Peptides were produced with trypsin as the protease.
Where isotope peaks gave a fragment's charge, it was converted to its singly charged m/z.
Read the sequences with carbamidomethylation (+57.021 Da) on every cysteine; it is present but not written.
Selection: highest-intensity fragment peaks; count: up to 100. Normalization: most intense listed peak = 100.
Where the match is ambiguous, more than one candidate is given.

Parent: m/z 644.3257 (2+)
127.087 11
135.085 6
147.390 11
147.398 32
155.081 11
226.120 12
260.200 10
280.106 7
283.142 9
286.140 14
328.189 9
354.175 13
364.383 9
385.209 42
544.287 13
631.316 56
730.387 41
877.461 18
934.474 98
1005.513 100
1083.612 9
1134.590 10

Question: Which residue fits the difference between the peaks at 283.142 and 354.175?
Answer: It works out to 71.033, which fits alanine (A) (residue mass 71.037).

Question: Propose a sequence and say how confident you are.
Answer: GPQAGFVSGTPGGR (firm, 99%)

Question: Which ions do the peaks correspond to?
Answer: 127.09 a2, 155.08 b2, 226.12 internal PQ, 283.14 b3, 354.18 b4, 544.29 y6, 631.32 y7, 730.39 y8, 877.46 y9, 934.47 y10, 1005.51 y11

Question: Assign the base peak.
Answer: The signal at m/z 1005.513 corresponds to y11, namely the last 11 residues (AGFVSGTPGGR), charge 1+.

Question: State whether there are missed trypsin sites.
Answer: None were missed.

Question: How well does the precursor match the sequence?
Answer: Since the calculated m/z is 644.3257, the error works out to +0.1 ppm.

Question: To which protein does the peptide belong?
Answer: Oxysterol-binding protein (LOC118277553, A0A9R0DGE4, Spodoptera frugiperda), residues 1419 to 1432 (not unique: other genes encoding it, 2).